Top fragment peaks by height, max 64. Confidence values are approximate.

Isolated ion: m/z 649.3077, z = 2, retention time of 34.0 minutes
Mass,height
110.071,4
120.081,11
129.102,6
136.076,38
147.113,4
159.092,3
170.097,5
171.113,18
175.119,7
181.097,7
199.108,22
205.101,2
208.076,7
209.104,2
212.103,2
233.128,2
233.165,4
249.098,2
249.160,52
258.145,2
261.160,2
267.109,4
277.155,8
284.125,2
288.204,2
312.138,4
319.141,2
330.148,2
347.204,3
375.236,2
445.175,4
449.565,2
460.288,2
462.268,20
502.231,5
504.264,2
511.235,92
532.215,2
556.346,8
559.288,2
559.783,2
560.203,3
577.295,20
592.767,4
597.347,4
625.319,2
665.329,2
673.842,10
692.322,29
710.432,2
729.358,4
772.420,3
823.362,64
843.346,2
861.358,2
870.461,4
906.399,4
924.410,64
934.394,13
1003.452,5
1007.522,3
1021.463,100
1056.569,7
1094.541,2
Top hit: LYPTMDDSSLR (firm, 99%)
Elemental formula: C55H88N14O20S
Precursor mass error: -0.9 ppm
Matched intensity: 80%
Cleavages seen: 10 of 10
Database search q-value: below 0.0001
Observed mass: 1296.601 Da
Residues whose order the peaks leave open: none
Marked peaks:
175.119	y1
288.204	y2
375.236	y3
462.268	y4
577.295	y5
692.322	y6
823.362	y7
924.410	y8
1021.463	y9
511.235	y9^2
592.767	y10^2
277.155	b2
559.288	y5-18
906.399	y8-18
1003.452	y9-18
502.231	y9-18^2
249.160	a2
171.113	internal PT-28
181.097	internal PT-18
199.108	internal PT
312.138	internal PTM-18
330.148	internal PTM
445.175	internal PTMD
560.203	internal PTMDD
136.076	Y immonium
Probable second peptide in the scan: EKGEC(cam)WAIFEPNQHC(cam)IHITAR, charge 4, m/z 649.81; its peaks: b2 258.145, y3 347.204, y4 460.288, y5 597.347, y6 710.432, b7 861.358, y7 870.461, y8 1007.522

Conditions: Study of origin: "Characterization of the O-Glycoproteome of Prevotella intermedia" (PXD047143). This one is from Prevotella intermedia ATCC 25611 = DSM 20706. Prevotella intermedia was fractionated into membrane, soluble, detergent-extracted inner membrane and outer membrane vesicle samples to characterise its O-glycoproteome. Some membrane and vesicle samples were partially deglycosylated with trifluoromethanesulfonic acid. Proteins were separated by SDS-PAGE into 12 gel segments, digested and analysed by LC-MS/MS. Sample details: strain: ATCC 25611. Digestion: trypsin. MS used: Orbitrap Fusion Lumos.